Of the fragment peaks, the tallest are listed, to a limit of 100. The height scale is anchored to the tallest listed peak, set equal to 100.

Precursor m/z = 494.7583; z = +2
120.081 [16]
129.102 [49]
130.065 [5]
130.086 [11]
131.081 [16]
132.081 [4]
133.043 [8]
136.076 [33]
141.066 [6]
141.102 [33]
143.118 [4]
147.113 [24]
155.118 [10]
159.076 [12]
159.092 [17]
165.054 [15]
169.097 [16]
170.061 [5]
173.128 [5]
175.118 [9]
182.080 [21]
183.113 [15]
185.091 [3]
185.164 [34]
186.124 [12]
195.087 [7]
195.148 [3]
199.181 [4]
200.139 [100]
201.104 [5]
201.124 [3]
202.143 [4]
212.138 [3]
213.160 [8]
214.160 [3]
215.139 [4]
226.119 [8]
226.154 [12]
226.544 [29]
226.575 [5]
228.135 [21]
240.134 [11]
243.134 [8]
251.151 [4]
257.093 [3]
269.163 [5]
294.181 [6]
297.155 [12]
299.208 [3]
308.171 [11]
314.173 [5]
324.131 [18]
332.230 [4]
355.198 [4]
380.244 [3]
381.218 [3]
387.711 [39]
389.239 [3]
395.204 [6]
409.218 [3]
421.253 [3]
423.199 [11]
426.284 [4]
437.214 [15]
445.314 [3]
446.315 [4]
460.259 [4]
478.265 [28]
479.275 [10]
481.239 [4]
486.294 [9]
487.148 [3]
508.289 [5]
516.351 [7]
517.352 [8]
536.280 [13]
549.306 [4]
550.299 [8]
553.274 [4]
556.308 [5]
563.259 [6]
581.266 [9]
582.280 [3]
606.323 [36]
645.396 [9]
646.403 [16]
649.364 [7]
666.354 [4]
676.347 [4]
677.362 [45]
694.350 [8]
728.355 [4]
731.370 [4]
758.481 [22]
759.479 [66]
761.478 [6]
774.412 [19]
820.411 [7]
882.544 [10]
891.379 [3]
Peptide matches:
1. GTVEGHIIY	0.70
2. none of these	0.30
Observed mass: 987.502 Da
Fragment assignments: 182.080 y1+ +Y; 731.370 y6+; 159.076 b2+ +GT; 581.266 b6+; 694.350 b7+ +I; 141.066 b2-H2O+; 240.134 b3-H2O+; 563.259 b6-H2O+; 131.081 a2+; 553.274 a6+; 666.354 a7+; 136.076 imm(Y)

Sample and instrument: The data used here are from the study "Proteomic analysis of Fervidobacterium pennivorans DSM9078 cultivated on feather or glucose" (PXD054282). The sample was prepared from Fervidobacterium pennivorans DSM 9078. Proteins were digested with trypsin. Which instrument? Orbitrap Exploris 480.